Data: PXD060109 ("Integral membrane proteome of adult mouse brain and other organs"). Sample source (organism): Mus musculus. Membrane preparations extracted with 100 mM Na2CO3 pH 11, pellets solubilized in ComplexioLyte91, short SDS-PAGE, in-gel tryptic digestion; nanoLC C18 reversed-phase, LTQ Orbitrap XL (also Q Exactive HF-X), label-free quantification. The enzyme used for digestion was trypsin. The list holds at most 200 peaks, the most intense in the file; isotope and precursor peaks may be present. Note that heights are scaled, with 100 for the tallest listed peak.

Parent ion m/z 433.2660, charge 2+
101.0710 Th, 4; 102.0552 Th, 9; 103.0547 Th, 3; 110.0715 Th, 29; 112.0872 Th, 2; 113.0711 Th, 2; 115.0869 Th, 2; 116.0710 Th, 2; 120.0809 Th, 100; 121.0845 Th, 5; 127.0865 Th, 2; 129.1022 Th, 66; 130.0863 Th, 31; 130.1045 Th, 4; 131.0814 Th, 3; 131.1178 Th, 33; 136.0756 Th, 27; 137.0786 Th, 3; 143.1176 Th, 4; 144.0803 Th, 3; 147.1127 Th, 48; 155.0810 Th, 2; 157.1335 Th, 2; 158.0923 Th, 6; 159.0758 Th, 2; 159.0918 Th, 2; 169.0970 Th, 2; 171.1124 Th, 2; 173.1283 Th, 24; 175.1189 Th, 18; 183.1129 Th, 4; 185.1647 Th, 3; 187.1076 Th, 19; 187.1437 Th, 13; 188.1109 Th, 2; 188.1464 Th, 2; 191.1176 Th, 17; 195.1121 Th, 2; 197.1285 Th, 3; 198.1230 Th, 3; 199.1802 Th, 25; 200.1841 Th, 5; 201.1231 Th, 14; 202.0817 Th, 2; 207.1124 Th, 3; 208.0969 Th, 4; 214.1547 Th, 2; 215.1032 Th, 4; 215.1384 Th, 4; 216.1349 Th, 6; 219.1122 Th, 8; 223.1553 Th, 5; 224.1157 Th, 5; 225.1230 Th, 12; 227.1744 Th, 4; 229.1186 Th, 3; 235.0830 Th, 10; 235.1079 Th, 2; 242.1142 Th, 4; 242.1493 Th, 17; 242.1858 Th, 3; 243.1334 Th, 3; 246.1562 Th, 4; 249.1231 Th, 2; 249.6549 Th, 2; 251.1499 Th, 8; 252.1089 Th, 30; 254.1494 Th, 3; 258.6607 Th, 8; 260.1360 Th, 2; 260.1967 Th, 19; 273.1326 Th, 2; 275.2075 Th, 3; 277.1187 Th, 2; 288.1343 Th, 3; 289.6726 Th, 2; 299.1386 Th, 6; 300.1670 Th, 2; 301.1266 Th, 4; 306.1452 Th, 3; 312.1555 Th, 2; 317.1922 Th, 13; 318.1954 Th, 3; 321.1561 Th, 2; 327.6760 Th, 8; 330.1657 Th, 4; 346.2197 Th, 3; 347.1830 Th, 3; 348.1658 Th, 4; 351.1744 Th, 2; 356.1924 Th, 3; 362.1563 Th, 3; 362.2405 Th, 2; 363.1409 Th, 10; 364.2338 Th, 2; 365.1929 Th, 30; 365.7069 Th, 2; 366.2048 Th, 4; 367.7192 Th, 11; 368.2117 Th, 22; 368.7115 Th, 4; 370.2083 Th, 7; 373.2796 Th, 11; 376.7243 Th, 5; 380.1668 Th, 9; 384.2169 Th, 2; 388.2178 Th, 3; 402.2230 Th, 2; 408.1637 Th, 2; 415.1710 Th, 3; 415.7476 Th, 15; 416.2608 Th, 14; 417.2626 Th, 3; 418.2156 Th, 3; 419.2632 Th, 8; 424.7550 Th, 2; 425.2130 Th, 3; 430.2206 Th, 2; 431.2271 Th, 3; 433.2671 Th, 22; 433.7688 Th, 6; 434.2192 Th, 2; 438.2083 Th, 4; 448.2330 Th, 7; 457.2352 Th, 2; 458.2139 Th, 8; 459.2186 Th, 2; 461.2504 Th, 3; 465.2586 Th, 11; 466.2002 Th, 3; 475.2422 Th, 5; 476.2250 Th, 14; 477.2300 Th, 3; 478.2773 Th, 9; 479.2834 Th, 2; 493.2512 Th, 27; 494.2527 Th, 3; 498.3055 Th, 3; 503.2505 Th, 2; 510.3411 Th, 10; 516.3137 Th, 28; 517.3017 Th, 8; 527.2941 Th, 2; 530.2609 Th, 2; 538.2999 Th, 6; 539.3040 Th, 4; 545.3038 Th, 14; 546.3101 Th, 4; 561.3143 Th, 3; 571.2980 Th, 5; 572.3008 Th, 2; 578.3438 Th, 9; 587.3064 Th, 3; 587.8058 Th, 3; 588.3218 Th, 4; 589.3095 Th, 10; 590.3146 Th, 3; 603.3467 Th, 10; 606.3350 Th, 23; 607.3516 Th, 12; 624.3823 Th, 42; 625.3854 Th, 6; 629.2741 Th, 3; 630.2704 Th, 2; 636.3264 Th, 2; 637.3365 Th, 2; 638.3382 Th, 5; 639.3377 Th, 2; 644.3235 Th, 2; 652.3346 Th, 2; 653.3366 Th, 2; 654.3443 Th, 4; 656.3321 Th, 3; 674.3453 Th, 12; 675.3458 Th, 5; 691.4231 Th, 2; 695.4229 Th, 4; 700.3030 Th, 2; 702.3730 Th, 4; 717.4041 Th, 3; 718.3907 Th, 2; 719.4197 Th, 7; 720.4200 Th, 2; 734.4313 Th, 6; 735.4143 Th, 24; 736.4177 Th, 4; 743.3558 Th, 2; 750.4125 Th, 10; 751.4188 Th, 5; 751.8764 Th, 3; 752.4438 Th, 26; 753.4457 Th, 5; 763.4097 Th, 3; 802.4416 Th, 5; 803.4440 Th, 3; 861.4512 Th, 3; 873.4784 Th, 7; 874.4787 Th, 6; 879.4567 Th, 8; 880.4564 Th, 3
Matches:
- LQNHILK (prob. 0.45)
- LQNIHLK (prob. 0.30)
Fragment annotation for the first candidate: {"147.11": "y1", "260.20": "y2", "373.28": "y3", "510.34": "y4", "624.38": "y5", "752.44": "y6", "376.72": "y6^2", "242.15": "b2", "356.19": "b3", "493.25": "b4", "606.34": "b5", "719.42": "b6", "129.10": "y1-18", "130.09": "y1-17", "242.19": "y2-18", "607.35": "y5-17", "735.41": "y6-17", "368.21": "y6-17^2", "225.12": "b2-17", "475.24": "b4-18", "476.23": "b4-17", "588.32": "b5-18", "589.31": "b5-17", "214.15": "a2", "465.26": "a4", "578.34": "a5", "691.42": "a6", "424.76": "parent-17^2", "433.27": "parent^2", "364.23": "int. HIL", "365.19": "int. NHI", "380.17": "int. QNH", "478.28": "int. NHIL", "101.07": "Imm-Q", "110.07": "Imm-H", "130.10": "y1-18 iso1", "368.71": "y6-17^2 iso1", "433.77": "parent^2 iso1", "477.23": "b4-17 iso1", "479.28": "int. NHIL iso1", "494.25": "b4 iso1", "590.31": "b5-17 iso1", "625.39": "y5 iso1", "720.42": "b6 iso1", "736.42": "y6-17 iso1", "753.45": "y6 iso1"}
Apparently also in the isolation window: LIDVNHYAKEEVAAR, charge 4, m/z 432.73; its peaks: y1 175.12, b2 227.17, y2 246.16, y3 317.19, y4 416.26, y5 545.30, y6 674.35, y7 802.44, y8 873.48